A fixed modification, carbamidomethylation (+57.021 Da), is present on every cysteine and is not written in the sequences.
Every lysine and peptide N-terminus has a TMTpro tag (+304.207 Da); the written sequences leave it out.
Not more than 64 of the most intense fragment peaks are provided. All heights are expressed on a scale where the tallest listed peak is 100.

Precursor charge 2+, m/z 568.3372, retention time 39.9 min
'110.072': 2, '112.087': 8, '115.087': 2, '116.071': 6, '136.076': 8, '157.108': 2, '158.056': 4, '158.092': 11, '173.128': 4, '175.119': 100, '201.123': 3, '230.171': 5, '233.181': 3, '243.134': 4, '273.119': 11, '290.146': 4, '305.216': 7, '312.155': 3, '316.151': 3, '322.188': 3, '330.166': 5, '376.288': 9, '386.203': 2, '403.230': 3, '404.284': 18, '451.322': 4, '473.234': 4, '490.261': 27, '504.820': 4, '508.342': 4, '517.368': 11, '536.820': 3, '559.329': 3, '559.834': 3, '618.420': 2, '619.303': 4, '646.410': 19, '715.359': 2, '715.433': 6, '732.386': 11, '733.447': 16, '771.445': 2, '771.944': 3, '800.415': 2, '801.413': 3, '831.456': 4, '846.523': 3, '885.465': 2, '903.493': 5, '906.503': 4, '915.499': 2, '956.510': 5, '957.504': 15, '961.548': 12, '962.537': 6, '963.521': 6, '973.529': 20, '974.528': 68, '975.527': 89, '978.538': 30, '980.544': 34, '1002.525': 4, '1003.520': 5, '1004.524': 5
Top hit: VLESLDR [99%]
PTMs: only the fixed ones
Chemical formula: C43[13C]7H87N11[15N]2O16
Precursor error: +2.6 ppm
Intensity explained: 47%
Source protein: BRI3-binding protein (BRI3BP, Q8WY22)
Organism: Homo sapiens
Neutral mass: 1134.660 Da
Ions assigned: 175.119 = y1 +R; 290.146 = y2 +D; 403.230 = y3 +L; 490.261 = y4 +S; 619.303 = y5 +E; 732.386 = y6 +L; 404.284 = b1 +V; 517.368 = b2 +L; 646.410 = b3 +E; 733.447 = b4 +S; 846.523 = b5 +L; 961.548 = b6 +D; 157.108 = y1-H2O; 158.092 = y1-NH3; 273.119 = y2-NH3; 386.203 = y3-NH3; 473.234 = y4-NH3; 715.359 = y6-NH3; 715.433 = b4-H2O; 376.288 = a1; 618.420 = a3; 559.329 = prec-H2O++; 173.128 = SL-CO internal; 201.123 = SL internal; 243.134 = LE internal; 312.155 = LES-H2O internal; 316.151 = SLD internal; 330.166 = LES internal; 112.087 = imm(R-NH3); 305.216 = cleaved tag; 559.834 = prec-H2O++ 13C

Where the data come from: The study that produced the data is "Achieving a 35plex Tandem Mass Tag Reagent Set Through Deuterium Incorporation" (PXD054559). The sample was taken from Homo sapiens. Recorded for this sample: material: cells. Digestion was done with trypsin. The peptide ions were fragmented by HCD.